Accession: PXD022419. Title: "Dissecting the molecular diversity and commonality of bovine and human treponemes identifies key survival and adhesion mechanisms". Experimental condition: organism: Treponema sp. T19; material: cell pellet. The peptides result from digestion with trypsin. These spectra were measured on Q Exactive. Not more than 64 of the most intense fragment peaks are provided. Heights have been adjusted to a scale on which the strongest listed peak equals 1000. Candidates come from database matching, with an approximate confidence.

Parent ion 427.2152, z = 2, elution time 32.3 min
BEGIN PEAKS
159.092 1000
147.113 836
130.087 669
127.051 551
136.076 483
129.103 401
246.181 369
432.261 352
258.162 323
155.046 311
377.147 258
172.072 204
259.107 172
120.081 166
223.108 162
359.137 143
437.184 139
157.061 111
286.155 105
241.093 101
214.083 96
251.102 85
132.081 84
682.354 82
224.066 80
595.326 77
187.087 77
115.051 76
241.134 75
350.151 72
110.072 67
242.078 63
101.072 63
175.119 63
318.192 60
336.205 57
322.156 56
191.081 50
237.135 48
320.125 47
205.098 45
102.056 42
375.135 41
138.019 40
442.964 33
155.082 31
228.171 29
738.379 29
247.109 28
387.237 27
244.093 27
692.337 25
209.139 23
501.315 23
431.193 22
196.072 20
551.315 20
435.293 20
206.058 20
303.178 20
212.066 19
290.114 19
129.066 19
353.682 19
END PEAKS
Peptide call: GNSYWVK - near certain, 98%
Modified residues: none
Chemical formula: C40H56N10O11
Error: +3.3 ppm
Cleavages seen: 5 of 6
From protein: Ig-like domain-containing protein (HMPREF9195_00750, A0AA87TFF9)
Precursor neutral mass: 852.416 Da
Residues the ladder does not order: G1-N2
Peak identities:
159.092,immonium W
147.113,y1+
130.087,y1-NH3+
136.076,immonium Y
129.103,y1-H2O+
246.181,y2+
432.261,y3+
258.162,int WV-CO
155.046,b2-NH3+
172.072,b2+
259.107,b3+
223.108,int SY-CO
437.184,int SYW
286.155,int WV
241.093,b3-H2O+
251.102,int SY
682.354,y5+
595.326,y4+
350.151,int YW
242.078,b3-NH3+
322.156,int YW-CO
228.171,y2-H2O+